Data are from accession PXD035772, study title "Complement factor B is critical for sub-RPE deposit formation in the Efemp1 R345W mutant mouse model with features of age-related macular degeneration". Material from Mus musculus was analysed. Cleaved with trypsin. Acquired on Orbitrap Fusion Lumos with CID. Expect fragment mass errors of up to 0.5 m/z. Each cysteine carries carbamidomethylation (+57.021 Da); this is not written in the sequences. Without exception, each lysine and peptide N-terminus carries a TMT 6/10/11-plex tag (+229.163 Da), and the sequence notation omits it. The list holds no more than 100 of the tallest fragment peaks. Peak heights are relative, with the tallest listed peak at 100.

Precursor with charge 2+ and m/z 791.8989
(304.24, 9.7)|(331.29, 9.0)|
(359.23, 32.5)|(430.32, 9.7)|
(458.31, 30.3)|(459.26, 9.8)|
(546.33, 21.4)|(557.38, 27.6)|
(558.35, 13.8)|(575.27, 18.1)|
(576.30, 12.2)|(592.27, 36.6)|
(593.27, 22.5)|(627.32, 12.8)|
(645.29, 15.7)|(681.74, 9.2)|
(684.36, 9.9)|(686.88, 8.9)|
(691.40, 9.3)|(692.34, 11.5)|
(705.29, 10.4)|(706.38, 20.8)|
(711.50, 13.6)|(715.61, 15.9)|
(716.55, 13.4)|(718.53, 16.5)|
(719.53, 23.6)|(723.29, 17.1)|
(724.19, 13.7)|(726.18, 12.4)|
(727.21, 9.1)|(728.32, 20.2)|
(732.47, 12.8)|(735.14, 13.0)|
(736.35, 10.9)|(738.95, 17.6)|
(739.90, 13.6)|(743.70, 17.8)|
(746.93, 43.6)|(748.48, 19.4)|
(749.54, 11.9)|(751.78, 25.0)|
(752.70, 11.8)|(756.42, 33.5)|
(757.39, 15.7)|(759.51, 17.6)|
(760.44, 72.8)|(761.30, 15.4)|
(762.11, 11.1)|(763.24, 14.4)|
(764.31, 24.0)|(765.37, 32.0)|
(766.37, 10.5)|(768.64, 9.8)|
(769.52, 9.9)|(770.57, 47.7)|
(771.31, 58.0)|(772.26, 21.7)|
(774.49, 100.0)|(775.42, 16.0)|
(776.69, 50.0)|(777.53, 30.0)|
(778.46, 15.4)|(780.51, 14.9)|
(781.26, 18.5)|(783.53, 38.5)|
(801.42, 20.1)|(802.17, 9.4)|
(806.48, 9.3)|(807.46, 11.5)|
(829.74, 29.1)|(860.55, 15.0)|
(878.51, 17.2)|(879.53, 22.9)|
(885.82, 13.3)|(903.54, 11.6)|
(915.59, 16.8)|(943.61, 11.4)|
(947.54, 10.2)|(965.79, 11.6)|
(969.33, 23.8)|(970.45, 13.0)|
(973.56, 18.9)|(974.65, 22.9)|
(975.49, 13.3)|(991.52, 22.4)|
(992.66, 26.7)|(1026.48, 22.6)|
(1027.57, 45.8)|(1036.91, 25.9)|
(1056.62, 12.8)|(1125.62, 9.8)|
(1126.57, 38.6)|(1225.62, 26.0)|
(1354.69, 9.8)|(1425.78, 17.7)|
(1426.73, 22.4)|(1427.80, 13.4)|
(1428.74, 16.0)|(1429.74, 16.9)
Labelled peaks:
592.27	y4
359.23	b1
458.31	b2
557.38	b3
969.33	y7
1026.48	y8
991.52	b7
973.56	b7-H2O
575.27	y4-NH3
759.51	b5-H2O
878.51	b6
860.55	b6-H2O
970.45	y7 M+1
705.29	y5
459.26	b2 M+1
1125.62	y9
430.32	a2
806.48	y6
331.29	a1
Putative peptide: EVVGYTIPCCR (0.90)
PTMs: only the fixed ones; Calculated mass: 1581.7846 Da; Precursor mass error: -0.9 ppm; Bonds covered: 7 of 10; Species: Mus musculus; Measured neutral mass: 1581.783 Da; Order taken from the database: P8-R11